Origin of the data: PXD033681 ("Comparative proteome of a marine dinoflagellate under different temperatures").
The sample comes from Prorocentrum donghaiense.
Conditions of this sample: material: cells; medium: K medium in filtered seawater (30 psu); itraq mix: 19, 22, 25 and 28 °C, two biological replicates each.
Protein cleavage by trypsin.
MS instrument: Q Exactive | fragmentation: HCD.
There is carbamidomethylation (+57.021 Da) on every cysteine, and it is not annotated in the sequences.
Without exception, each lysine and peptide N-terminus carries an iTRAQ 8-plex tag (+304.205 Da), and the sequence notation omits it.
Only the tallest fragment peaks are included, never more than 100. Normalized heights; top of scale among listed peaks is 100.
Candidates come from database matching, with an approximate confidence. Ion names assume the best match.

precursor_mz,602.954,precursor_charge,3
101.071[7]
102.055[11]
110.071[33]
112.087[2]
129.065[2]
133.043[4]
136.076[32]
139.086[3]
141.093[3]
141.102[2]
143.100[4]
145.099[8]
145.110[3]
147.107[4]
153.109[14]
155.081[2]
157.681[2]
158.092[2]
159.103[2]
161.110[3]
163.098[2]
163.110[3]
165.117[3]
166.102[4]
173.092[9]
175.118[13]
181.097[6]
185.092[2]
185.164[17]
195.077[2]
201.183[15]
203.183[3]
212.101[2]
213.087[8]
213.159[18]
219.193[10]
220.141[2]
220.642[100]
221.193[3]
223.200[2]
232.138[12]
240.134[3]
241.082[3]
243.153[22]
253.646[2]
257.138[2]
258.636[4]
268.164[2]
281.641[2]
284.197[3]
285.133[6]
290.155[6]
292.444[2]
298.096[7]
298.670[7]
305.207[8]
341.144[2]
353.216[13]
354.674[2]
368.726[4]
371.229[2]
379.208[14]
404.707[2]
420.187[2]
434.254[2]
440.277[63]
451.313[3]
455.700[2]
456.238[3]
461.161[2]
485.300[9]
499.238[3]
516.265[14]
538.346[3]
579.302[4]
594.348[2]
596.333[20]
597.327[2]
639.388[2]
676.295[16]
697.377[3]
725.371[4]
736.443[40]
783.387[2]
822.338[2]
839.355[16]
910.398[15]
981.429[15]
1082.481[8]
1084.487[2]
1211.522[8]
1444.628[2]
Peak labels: Q immonium 101.071, E immonium 102.055, H immonium 110.071, R-17 immonium 112.087, C(cam) immonium 133.043, Y immonium 136.076, y1-17 158.092, y1 175.118, y2 232.138, y4^2 258.636, y3 379.208, y6^2 420.187, a1 440.277, y7^2 455.700, int(YCH) 461.161, y4-17 499.238, y4 516.265, b2-17 579.302, b2 596.333, y5 676.295, a3 697.377, b3 725.371, y6-17 822.338, y6 839.355, y7 910.398, y8 981.429, y9 1082.481, y10 1211.522
Assignment: YQETAAYCHFGR
Reliability: 0.99
Theoretical neutral mass: 1805.8462 Da
Intensity explained: 43%
Bond coverage: 10 of 11
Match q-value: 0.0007
Neutral mass: 1805.840 Da
Order not shown by the fragments: Y1-Q2